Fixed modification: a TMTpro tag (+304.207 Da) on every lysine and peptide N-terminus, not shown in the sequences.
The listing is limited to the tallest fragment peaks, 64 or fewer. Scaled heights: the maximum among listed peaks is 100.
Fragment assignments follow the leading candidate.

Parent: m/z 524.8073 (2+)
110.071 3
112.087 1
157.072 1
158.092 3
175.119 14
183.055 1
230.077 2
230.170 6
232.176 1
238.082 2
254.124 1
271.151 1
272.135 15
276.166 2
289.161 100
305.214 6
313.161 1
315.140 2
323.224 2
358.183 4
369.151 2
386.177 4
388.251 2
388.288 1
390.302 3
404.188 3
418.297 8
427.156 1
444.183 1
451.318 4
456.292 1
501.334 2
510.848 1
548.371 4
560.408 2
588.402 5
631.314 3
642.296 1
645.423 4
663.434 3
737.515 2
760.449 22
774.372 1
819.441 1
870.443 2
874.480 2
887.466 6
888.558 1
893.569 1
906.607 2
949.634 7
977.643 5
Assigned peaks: 175.119 = y1, 289.161 = y2, 404.188 = y3, 631.314 = y6, 418.297 = b1, 588.402 = b3, 645.423 = b4, 760.449 = b5, 158.092 = y1-NH3, 271.151 = y2-H2O, 272.135 = y2-NH3, 386.177 = y3-H2O, 444.183 = y4-NH3, 390.302 = a1, 560.408 = a3, 230.077 = int N[+0.9840]N, 112.087 = immonium R-NH3, 305.214 = tag ion
Plausible peptides:
* LGLGN[+0.9840]NR (confident, 98%)
Mass error: +0.3 ppm
From protein: Asporin (Aspn, Q99MQ4)
Position in protein: 263-269
Neutral mass: 1047.600 Da

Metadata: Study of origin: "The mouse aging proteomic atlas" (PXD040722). Organism: Mus musculus. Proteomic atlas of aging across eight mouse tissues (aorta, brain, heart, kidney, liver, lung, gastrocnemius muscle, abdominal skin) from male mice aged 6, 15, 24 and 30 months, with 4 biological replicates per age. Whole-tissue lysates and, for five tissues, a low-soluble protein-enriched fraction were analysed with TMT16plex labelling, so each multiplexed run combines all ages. Sample conditions: strain: C57BL/6J; genotype: wild type; mixed in run: ages 6, 15, 24 and 30 months. Digestion enzyme: trypsin. Mass spectrometer used: Orbitrap Fusion Lumos.